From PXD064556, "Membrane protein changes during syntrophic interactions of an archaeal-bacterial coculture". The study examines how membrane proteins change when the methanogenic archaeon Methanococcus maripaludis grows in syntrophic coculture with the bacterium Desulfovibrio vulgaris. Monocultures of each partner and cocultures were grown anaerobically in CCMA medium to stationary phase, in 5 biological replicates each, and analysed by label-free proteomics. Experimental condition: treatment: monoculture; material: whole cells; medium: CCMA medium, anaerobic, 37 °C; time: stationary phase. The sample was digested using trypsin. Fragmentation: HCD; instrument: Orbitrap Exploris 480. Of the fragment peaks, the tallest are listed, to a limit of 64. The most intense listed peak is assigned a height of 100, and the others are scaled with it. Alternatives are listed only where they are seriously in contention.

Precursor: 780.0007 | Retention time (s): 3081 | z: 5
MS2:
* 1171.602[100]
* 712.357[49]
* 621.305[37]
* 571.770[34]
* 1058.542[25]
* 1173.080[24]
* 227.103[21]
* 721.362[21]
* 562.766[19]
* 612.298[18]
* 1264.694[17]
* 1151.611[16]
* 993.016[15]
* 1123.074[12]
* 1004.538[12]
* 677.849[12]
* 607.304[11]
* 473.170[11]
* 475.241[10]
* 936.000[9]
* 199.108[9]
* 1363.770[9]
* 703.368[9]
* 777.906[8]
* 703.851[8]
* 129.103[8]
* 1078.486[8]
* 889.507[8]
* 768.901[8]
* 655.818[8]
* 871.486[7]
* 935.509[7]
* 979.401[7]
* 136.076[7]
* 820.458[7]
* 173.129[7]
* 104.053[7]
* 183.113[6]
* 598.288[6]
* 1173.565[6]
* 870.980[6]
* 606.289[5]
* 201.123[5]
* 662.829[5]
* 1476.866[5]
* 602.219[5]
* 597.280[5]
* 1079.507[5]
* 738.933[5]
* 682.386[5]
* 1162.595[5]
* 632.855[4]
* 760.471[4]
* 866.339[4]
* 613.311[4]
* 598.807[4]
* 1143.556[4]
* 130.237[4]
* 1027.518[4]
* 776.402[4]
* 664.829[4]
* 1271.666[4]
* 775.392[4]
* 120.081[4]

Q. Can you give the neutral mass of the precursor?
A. From (m/z − 1.00728) × 5 we get 3894.967 Da.

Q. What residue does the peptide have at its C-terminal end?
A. The residue is lysine (K).

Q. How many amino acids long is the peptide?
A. The peptide has 34 residues.

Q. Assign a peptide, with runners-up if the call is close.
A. {"EYKHPAGLMDVLSIPEMDETYLVLFDESGRISLK": "firm, 99%"}

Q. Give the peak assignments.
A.
760.471	y7
889.507	y8
1004.538	y9
1151.611	y10
1264.694	y11
632.855	y11(2+)
1363.770	y12
682.386	y12(2+)
1476.866	y13
738.933	y13(2+)
820.458	y14(2+)
870.980	y15(2+)
935.509	y16(2+)
993.016	y17(2+)
1058.542	y18(2+)
1123.074	y19(2+)
1171.602	y20(2+)
1271.666	y22(2+)
1027.518	b9
571.770	b10(2+)
621.305	b11(2+)
677.849	b12(2+)
721.362	b13(2+)
777.906	b14(2+)
129.103	y1-18
871.486	y8-18
1162.595	y20-18(2+)
562.766	b10-18(2+)
612.298	b11-18(2+)
712.357	b13-18(2+)
768.901	b14-18(2+)
776.402	prec-18(5+)
173.129	int LS-28
183.113	int LS-18
199.108	int PE-28
201.123	int LS
227.103	int PE
473.170	int PEMD
602.219	int PEMDE
104.053	M immonium
120.081	F immonium
136.076	Y immonium

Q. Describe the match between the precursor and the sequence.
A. Theoretical m/z = 779.9957, thus error = +6.3 ppm.

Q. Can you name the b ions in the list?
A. b9, b10, b11, b12, b13 and b14.